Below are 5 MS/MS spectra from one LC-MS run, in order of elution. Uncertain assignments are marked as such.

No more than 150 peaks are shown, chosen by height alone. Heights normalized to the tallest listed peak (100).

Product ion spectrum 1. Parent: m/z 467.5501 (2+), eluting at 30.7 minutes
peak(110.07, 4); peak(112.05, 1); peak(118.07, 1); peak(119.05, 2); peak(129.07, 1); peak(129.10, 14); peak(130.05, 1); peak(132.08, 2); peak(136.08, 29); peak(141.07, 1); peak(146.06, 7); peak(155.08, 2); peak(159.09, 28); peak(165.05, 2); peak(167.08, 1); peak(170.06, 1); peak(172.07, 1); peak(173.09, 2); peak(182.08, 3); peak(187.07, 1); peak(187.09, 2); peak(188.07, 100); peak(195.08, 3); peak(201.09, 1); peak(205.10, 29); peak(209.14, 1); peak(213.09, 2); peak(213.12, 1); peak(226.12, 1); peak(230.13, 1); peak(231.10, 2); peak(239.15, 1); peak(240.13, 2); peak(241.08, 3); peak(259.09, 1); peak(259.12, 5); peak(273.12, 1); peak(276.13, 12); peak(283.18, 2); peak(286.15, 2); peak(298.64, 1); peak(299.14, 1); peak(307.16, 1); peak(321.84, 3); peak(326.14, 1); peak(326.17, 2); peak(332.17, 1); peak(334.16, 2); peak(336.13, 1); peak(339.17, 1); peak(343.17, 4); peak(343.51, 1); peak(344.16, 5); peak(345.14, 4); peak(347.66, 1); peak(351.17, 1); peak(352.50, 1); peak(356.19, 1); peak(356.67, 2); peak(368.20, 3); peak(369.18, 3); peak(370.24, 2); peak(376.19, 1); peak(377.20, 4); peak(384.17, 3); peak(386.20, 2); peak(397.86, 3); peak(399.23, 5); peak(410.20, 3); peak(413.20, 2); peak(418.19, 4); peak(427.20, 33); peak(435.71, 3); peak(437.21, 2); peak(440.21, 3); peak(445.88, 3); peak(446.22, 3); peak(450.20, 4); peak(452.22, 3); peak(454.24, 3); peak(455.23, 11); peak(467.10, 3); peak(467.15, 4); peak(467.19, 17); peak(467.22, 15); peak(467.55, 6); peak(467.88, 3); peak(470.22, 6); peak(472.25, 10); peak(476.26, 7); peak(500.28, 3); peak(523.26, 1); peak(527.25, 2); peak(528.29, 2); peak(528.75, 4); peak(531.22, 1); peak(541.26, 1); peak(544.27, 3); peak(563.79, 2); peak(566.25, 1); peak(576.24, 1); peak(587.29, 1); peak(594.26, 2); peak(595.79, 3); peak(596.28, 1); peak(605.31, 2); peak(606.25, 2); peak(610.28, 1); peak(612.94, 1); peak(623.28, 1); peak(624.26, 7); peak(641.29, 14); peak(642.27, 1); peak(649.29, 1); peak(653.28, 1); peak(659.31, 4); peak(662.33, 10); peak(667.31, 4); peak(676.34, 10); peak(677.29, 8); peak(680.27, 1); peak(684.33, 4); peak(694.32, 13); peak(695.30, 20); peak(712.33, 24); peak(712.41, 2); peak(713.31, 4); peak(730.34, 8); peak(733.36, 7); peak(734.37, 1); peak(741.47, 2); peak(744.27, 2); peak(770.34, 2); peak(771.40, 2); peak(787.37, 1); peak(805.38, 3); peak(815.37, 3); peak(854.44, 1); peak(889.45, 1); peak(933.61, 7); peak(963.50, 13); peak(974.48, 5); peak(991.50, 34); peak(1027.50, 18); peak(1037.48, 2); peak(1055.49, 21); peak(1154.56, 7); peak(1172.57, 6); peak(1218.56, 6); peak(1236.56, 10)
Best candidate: no confident match

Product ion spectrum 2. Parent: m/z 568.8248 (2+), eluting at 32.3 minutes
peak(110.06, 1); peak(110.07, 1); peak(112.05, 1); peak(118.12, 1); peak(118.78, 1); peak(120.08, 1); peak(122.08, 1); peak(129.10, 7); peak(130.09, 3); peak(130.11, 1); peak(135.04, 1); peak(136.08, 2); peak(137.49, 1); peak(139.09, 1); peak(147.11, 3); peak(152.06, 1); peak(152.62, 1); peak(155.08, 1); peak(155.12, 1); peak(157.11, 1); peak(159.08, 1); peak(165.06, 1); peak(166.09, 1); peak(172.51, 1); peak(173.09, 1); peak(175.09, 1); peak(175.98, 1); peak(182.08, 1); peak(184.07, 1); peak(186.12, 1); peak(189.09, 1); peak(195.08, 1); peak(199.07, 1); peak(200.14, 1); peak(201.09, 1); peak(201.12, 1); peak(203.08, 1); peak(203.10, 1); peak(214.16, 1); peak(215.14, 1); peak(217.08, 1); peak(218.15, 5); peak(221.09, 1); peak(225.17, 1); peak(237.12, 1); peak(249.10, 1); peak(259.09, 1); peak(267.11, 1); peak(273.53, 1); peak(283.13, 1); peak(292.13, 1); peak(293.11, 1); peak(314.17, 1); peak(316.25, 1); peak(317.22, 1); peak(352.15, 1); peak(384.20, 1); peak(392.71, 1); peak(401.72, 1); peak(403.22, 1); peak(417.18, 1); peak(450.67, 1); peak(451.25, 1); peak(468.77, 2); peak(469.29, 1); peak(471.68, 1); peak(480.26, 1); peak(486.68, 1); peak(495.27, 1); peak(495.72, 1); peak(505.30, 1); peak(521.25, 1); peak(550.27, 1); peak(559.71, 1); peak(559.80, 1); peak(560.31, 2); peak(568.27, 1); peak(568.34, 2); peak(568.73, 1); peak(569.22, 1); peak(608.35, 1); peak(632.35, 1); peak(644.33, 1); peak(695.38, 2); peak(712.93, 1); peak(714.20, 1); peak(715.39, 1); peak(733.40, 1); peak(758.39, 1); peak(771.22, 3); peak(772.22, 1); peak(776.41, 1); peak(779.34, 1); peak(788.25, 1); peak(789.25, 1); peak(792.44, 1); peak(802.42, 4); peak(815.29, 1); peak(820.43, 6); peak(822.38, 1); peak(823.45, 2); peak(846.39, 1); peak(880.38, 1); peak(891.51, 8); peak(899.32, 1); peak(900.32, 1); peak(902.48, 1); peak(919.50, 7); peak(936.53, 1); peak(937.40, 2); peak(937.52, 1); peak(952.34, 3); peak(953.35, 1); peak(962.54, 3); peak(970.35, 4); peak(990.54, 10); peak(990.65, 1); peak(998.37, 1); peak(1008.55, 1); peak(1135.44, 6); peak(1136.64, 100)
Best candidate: RLQAYTSVAK - 90%
Calculated mass: 1135.6350 Da | Error: +0.1 ppm | Bond coverage: 6 of 9 | Protein match: Nck-associated protein 1-like (NCKAP1L, P55160) | Position in protein: 491-500
Fragment assignments: y1-18 at 129.10, y1-17 at 130.09, y1-18+i at 130.11, imm(Y) at 136.08, y1 at 147.11, y2-18 at 200.14, y2-17 at 201.12, y2 at 218.15, y3 at 317.22, YTS internal at 352.15, b7-18^2 at 401.72, b8-18^2 at 451.25, b4 at 469.29, y5 at 505.30, precursor-17^2 at 560.31, b5 at 632.35, b6-18 at 715.39, b6 at 733.40, a7 at 792.44, b7-18 at 802.42, b7 at 820.43, a8 at 891.51, b8-17 at 902.48, b8 at 919.50, a9 at 962.54, b9 at 990.54, precursor at 1136.64

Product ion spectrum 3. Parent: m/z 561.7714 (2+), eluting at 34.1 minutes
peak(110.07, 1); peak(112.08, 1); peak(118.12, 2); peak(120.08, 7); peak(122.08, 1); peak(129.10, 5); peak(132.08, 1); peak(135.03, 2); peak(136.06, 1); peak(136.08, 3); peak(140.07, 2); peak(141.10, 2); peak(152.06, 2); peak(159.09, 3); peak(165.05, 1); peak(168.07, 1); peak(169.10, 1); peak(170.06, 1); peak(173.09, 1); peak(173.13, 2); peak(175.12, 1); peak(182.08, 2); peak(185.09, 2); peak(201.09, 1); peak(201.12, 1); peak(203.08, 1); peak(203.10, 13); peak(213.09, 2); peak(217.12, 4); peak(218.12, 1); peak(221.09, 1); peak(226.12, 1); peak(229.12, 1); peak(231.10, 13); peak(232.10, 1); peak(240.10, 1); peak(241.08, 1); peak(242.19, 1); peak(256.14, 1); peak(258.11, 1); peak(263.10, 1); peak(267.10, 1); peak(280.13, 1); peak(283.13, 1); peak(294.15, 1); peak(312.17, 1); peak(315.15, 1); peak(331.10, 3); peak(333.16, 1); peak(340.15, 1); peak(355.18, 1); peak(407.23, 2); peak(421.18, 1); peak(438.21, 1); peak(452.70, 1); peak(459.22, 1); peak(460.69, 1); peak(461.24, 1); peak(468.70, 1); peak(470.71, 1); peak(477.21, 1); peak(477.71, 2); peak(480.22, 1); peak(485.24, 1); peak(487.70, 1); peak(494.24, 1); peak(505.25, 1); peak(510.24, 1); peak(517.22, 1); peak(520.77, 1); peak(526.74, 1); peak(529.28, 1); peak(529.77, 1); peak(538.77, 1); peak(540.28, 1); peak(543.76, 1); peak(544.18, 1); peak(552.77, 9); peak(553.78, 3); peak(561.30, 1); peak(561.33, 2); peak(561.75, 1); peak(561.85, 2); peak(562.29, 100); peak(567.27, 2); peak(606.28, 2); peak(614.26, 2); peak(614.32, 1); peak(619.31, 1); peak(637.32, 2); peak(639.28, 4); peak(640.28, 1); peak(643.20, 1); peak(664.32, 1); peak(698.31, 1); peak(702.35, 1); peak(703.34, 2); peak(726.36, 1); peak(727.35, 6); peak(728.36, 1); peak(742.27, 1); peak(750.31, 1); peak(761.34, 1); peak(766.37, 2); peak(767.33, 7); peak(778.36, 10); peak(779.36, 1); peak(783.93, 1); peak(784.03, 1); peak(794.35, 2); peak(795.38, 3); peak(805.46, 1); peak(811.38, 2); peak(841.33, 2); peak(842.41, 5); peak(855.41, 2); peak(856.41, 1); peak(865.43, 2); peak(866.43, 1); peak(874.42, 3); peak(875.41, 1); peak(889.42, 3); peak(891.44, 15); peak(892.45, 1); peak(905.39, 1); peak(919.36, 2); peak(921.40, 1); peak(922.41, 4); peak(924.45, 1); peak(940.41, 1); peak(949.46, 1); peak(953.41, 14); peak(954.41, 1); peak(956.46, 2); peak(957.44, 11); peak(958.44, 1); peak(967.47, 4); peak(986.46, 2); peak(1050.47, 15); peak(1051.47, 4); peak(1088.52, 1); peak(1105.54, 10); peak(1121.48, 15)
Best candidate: unknown

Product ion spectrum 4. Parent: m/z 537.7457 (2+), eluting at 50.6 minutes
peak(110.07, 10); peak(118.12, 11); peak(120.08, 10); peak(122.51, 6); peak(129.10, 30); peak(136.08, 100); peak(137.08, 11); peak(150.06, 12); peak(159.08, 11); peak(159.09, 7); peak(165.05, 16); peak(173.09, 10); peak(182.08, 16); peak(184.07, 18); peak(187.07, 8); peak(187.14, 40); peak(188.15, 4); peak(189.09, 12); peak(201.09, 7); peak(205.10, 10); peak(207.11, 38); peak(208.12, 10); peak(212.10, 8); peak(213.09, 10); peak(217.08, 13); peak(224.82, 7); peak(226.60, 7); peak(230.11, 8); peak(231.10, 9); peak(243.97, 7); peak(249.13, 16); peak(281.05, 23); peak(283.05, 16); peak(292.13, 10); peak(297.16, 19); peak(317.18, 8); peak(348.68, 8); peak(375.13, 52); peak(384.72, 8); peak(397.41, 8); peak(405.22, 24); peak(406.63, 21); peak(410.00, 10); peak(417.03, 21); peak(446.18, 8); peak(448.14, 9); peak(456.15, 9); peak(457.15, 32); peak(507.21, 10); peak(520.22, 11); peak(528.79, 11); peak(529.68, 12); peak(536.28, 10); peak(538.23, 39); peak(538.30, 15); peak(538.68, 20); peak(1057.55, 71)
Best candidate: unassigned

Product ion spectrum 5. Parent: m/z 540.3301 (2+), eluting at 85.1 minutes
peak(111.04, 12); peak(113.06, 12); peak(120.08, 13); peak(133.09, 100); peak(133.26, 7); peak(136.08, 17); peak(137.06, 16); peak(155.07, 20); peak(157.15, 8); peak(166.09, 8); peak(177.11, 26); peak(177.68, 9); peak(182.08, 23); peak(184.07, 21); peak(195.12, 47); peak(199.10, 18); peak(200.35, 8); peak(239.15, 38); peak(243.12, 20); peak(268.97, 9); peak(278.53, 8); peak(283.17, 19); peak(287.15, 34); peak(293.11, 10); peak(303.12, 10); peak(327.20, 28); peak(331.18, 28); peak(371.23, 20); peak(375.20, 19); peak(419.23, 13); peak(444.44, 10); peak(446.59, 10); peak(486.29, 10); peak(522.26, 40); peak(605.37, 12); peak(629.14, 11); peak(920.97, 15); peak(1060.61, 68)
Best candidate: no peptide assigned

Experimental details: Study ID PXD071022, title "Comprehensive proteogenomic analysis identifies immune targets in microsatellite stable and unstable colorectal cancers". Organism(s): Homo sapiens. Sample details: material: primary tumor tissue (sigmoid colon); clinical group: colon adenocarcinoma; extract: HLA class I peptides (W6/32 immunoprecipitation). These are peptides measured without any protease digest. MS used: Orbitrap Ascend.